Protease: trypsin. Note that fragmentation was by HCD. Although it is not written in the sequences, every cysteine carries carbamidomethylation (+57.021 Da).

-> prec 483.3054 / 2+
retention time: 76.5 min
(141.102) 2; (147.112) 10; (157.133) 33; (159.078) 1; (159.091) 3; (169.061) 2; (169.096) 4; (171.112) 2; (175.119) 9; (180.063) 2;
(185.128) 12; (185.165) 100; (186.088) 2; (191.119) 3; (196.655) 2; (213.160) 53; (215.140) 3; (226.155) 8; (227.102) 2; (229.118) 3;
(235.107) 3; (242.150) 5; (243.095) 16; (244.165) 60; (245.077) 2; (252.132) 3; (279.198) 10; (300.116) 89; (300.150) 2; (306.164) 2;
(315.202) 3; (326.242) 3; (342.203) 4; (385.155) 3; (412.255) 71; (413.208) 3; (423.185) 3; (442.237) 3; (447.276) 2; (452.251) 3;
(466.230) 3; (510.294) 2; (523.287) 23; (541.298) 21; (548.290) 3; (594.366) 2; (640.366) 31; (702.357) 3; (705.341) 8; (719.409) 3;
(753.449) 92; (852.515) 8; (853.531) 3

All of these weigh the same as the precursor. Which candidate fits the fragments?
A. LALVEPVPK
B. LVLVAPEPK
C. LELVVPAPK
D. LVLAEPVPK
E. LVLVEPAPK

Option E. How many b and y ions match? 4 for A, 8 for B, 5 for C, 7 for D and 10 for E.

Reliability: confident, 99%
Annotated peaks: 185.17 [a2] | 753.45 [y7] | 412.26 [y4] | 244.17 [y2] | 213.16 [b2] | 640.37 [y6] | 523.29 [y5-H2O] | 541.30 [y5] | 147.11 [y1] | 226.16 [y2-H2O] | 852.52 [y8] | 169.10 [internal-PA] | 342.20 [internal-LVE] | 315.20 [y3] | 326.24 [b3] | 229.12 [internal-VE] | 141.10 [internal-PA-CO] | 227.10 [internal-EP]